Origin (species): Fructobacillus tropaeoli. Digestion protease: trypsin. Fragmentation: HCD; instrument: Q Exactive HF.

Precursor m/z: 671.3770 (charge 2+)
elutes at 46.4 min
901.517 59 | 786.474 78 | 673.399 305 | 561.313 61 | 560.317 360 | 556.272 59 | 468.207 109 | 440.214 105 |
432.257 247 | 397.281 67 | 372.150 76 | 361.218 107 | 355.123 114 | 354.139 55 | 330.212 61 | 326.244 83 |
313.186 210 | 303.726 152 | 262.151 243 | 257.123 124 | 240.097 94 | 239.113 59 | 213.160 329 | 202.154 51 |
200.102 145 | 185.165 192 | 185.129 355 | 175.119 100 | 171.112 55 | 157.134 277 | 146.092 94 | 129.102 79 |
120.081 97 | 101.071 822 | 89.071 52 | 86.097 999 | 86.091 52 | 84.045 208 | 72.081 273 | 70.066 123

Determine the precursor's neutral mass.
The m/z less the proton mass (1.00728), all multiplied by 2, is 1340.739 Da.

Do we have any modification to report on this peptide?
None.

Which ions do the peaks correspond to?
175.119 y1; 262.151 y2; 361.218 y3; 432.257 y4; 560.317 y5; 673.399 y6; 786.474 y7; 901.517 y8; 185.129 b2; 313.186 b3; 556.272 b5; 157.134 a2; 171.112 int(AV); 200.102 int(AQ); 257.123 int(QQ); 372.150 int(QQD); 72.081 imm. V; 84.045 imm. Q-NH3; 86.097 imm. L/I; 101.071 imm. Q

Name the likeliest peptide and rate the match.
LAQQDIIQAVSR, probability 0.99

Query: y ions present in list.
y1, y2, y3, y4, y5, y6, y7 and y8.

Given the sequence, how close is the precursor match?
Calculated m/z: 671.3779; error: -1.3 ppm.